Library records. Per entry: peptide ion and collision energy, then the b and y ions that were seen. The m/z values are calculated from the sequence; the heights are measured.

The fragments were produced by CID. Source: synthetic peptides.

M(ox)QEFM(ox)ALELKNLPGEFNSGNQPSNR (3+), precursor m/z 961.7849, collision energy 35
405.144, 6 "b3"
473.247, 36 "y4"
552.212, 5 "b4"
601.305, 7 "y5"
653.792, 1 "y12^2"
684.320, 11 "b11^2"
699.248, 5 "b5"
702.319, 100 "y13^2"
715.348, 6 "y6"
740.862, 29 "b12^2"
758.861, 9 "y14^2"
770.285, 4 "b6"
772.370, 15 "y7"
789.389, 3 "b13^2"
815.882, 5 "y15^2"
817.899, 2 "b14^2"
859.402, 19 "y8"
879.930, 22 "y16^2"
882.421, 13 "b15^2"
883.369, 13 "b7"
936.472, 25 "y17^2"
973.445, 16 "y9"
1000.993, 22 "y18^2"
1012.411, 14 "b8"
1012.976, 11 "b17^2"
1056.492, 4 "b18^2"
1057.535, 18 "y19^2"
1085.003, 2 "b19^2"
1093.053, 19 "y20^2"
1120.513, 19 "y10"
1125.495, 13 "b9"
1142.025, 3 "b20^2"
1166.571, 19 "y21^2"
1206.054, 33 "b21^2"
1240.105, 33 "y22^2"
1249.556, 4 "y11"
1253.590, 3 "b10"
1254.580, 2 "b22^2"
1298.096, 1 "b23^2"
1304.627, 30 "y23^2"
1306.577, 7 "y12"
1355.118, 3 "b24^2"
1367.633, 3 "b11"
1368.656, 4 "y24^2"
1403.630, 61 "y13"
1480.717, 29 "b12"
1516.714, 2 "y14"
1630.757, 3 "y15"
1763.834, 1 "b15"

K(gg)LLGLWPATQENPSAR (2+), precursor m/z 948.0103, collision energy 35
356.229, 3 "b2"
430.241, 7 "y4"
451.720, 2 "y8^2"
469.313, 11 "b3"
526.335, 4 "b4"
544.284, 6 "y5"
611.851, 3 "b10^2"
628.805, 1 "y11^2"
639.419, 18 "b5"
673.326, 4 "y6"
770.399, 1 "y14^2"
781.920, 2 "b13^2"
801.385, 7 "y7"
825.498, 58 "b6"
826.941, 15 "y15^2"
860.954, 1 "b15^2"
902.433, 7 "y8"
922.551, 2 "b7"
973.470, 3 "y9"
993.588, 4 "b8"
1070.522, 100 "y10"
1094.636, 3 "b9"
1222.694, 2 "b10"
1256.602, 43 "y11"
1351.737, 4 "b11"
1369.686, 6 "y12"
1426.707, 21 "y13"
1465.780, 6 "b12"
1539.791, 11 "y14"
1720.902, 2 "b15"

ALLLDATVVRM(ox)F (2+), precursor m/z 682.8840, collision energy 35
298.213, 16 "b3"
313.122, 27 "y2"
384.707, 2 "y6^2"
411.297, 10 "b4"
469.223, 74 "y3"
477.739, 2 "y8^2"
526.324, 24 "b5"
526.827, 12 "b10^2"
534.281, 3 "y9^2"
568.291, 100 "y4"
590.823, 19 "y10^2"
597.361, 19 "b6"
600.344, 91 "b11^2"
647.365, 11 "y11^2"
667.360, 25 "y5"
698.408, 10 "b7"
768.407, 27 "y6"
797.477, 26 "b8"
839.444, 17 "y7"
896.545, 38 "b9"
954.471, 26 "y8"
1052.646, 63 "b10"
1067.555, 15 "y9"
1180.639, 5 "y10"
1199.682, 5 "b11"

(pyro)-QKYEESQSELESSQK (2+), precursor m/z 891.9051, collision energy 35
275.171, 6 "y2"
362.203, 20 "y3"
403.198, 16 "b3"
410.706, 2 "y7^2"
438.690, 9 "b7^2"
449.235, 51 "y4"
454.222, 1 "y8^2"
482.206, 8 "b8^2"
518.251, 21 "y9^2"
532.240, 23 "b4"
546.728, 3 "b9^2"
561.767, 3 "y10^2"
578.278, 42 "y5"
603.270, 5 "b10^2"
626.289, 9 "y11^2"
661.283, 20 "b5"
667.791, 6 "b11^2"
690.810, 4 "y12^2"
691.362, 53 "y6"
711.307, 2 "b12^2"
748.315, 13 "b6"
772.342, 12 "y13^2"
818.852, 8 "b14^2"
820.405, 24 "y7"
836.389, 4 "y14^2"
876.373, 21 "b7"
907.437, 79 "y8"
963.405, 7 "b8"
1035.495, 25 "y9"
1092.448, 15 "b9"
1122.527, 100 "y10"
1205.532, 11 "b10"
1251.570, 54 "y11"
1334.575, 23 "b11"
1380.613, 20 "y12"
1421.607, 11 "b12"
1508.639, 5 "b13"
1543.676, 5 "y13"
1636.697, 10 "b14"

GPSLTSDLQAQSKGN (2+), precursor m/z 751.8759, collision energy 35
242.114, 8 "b3"
318.177, 15 "y3"
355.198, 10 "b4"
366.685, 2 "y7^2"
405.209, 54 "y4"
456.245, 11 "b5"
480.741, 2 "y9^2"
524.257, 2 "y10^2"
533.268, 27 "y5"
543.277, 20 "b6"
574.781, 4 "y11^2"
604.305, 100 "y6"
631.323, 11 "y12^2"
657.338, 27 "b13^2"
658.304, 32 "b7"
674.839, 8 "y13^2"
685.849, 71 "b14^2"
723.365, 13 "y14^2"
732.363, 34 "y7"
771.388, 36 "b8"
845.448, 53 "y8"
899.447, 52 "b9"
960.474, 35 "y9"
970.484, 31 "b10"
1047.506, 70 "y10"
1098.543, 71 "b11"
1148.554, 71 "y11"
1185.575, 30 "b12"
1261.638, 9 "y12"
1313.670, 9 "b13"
1348.670, 7 "y13"
1370.691, 3 "b14"